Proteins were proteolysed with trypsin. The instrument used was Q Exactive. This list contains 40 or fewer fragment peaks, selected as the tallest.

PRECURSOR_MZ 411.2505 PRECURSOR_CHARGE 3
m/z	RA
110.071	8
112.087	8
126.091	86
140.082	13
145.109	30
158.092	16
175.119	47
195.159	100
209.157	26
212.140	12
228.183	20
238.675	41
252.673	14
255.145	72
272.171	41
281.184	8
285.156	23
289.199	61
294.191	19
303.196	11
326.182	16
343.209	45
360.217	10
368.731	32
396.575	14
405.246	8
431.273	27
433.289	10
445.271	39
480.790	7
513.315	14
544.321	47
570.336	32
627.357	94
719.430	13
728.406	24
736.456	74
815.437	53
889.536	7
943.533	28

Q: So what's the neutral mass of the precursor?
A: Using (m/z − 1.00728) × 3, the mass is 1230.730 Da.

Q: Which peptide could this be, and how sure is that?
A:
1) (+144.10)-K(+144.10)STGGK(+42.01)APR [90%]

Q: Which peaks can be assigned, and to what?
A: 112.09 [R-NH3 immonium], 126.09 [K(ac)-NH3 immonium], 145.11 [cleaved tag], 158.09 [y1-NH3+], 175.12 [y1+], 209.16 [b1++], 252.67 [b2++], 255.15 [y2-NH3+], 272.17 [y2+], 285.16 [GGK(+42.01) internal], 294.19 [b3-H2O++], 303.20 [b3++], 326.18 [y3-NH3+], 343.21 [y3+], 360.22 [b5++], 405.25 [p-H2O+++], 445.27 [b6++], 480.79 [b7++], 513.32 [y4+], 570.34 [y5+], 627.36 [y6+], 719.43 [b5+], 728.41 [y7+], 815.44 [y8+], 889.54 [b6+]

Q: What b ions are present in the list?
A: b1, b2, b3, b5, b6 and b7.